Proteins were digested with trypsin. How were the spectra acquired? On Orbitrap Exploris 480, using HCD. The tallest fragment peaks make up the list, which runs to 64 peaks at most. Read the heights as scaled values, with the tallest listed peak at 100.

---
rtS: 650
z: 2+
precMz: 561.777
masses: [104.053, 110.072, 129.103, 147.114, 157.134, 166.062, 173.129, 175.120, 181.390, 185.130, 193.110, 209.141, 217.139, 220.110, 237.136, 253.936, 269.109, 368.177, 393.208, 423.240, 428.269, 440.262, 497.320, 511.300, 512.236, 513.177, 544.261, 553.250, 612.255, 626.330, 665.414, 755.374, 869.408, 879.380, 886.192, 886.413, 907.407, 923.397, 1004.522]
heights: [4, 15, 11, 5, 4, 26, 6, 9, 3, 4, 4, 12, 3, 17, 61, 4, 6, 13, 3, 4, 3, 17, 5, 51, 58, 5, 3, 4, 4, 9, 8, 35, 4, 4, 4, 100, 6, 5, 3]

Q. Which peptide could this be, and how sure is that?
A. {"VHMEDAPPAR": "99%"}

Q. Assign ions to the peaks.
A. 886.413 = y(8) | 237.136 = b(2) | 512.236 = y(9)^2 | 511.300 = y(5) | 755.374 = y(7) | 440.262 = y(4) | 110.072 = imm H | 368.177 = b(3) | 209.141 = a(2) | 626.330 = y(6) | 175.120 = y(1) | 269.109 = int. HM | 513.177 = int. HMED | 612.255 = b(5) | 423.240 = y(4)-NH3 | 104.053 = imm M

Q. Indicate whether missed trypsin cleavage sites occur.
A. None.

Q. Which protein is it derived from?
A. Ribosomal protein L11 methyltransferase (prmA, A0A4P6HHA0, Solidesulfovibrio carbinolicus), residues 48 to 57.